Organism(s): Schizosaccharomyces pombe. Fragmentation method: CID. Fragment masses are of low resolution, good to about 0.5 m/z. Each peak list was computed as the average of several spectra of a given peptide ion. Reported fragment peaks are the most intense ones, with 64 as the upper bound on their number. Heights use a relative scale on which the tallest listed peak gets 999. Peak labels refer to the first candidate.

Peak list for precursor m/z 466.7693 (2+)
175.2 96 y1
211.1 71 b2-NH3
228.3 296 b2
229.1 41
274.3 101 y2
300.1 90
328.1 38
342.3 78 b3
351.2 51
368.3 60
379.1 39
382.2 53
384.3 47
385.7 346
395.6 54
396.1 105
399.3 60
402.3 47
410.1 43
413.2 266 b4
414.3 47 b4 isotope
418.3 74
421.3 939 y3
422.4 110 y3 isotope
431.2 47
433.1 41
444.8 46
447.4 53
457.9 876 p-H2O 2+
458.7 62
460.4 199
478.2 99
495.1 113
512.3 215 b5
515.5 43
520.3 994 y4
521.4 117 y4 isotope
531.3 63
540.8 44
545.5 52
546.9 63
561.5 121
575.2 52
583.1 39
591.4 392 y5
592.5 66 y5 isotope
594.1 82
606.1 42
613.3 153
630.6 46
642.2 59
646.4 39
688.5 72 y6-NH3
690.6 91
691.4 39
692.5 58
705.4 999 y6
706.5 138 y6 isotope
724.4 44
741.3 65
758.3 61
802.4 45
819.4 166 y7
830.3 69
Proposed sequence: INNAVFVR
Match probability: 0.99
Calculated monoisotopic mass: 931.5240 Da
Explained intensity: 66%
Protein: Large ribosomal subunit protein uL30A (rlp7, P17937)
Protein's organism: Schizosaccharomyces pombe
Residues whose order the peaks leave open: none